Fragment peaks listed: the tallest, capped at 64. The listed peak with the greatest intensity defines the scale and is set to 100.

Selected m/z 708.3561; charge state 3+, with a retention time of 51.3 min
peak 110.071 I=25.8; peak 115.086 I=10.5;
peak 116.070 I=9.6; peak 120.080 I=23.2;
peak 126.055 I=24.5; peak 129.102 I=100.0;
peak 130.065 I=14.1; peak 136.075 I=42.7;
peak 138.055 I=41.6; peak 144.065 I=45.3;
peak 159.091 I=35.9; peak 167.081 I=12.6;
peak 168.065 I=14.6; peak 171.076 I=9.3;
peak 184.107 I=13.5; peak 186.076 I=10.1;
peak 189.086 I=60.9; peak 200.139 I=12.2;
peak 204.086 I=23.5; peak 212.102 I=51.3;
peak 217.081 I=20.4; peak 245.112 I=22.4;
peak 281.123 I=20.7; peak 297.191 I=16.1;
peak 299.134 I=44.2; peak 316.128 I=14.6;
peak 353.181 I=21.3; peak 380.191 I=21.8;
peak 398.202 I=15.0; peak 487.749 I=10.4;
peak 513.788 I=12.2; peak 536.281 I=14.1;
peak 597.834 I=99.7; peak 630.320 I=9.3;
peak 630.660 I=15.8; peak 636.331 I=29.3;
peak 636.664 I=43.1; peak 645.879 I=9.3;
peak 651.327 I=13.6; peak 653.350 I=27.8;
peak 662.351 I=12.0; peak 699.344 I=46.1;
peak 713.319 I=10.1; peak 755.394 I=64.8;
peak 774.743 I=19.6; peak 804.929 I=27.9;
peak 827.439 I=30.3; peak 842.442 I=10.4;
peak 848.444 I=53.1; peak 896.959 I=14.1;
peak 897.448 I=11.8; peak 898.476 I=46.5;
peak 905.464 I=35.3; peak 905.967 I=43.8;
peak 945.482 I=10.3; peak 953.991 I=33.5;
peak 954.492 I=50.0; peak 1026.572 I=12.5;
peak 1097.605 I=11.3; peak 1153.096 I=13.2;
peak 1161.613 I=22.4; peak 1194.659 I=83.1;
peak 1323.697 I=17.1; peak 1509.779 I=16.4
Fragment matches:
y4+: 536.281
y5+: 699.344
y6+: 827.439
y7+: 898.476
y8+: 1026.572
y8++: 513.788
y9+: 1097.605
y10+: 1194.659
y10++: 597.834
y11+: 1323.697
y11++: 662.351
y12+: 1509.779
y12++: 755.394
y13++: 804.929
y14++: 848.444
y15++: 905.464
y16++: 953.991
y16+++: 636.331
b2+: 217.081
y11-H2O++: 653.350
y15-NH3++: 896.959
y16-NH3++: 945.482
a2+: 189.086
internal PN-CO: 184.107
internal AK: 200.139
internal PN: 212.102
internal PNS-H2O: 281.123
internal PAK: 297.191
internal PNS: 299.134
internal WE: 316.128
internal PNSV: 398.202
internal PNSVWE: 713.319
F immonium: 120.080
Y immonium: 136.075
W immonium: 159.091
y16+++ iso1: 636.664
y15++ iso1: 905.967
y16++ iso1: 954.492
Top candidate: DTPNSVWEPAKAKYVFRD, probability 0.99
Modifications: none; Chemical formula: C97H143N25O29; Share of listed intensity explained: 69%; Bonds covered: 13 of 17; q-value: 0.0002; Taxon: Homo sapiens

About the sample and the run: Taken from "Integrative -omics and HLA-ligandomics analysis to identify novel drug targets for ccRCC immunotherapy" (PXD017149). The analysed material came from Homo sapiens. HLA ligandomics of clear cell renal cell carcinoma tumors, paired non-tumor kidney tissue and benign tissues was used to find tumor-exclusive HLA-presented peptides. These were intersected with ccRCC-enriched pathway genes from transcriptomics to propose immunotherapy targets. Recorded for this sample: material: tumor tissue; clinical group: clear cell renal cell carcinoma; extract: HLA class II peptides (Tü39 and L243 immunoprecipitation). Was there a digestion step? No, the peptides were measured without protease treatment. For these measurements the instrument was LTQ Orbitrap and fragmentation was done by HCD.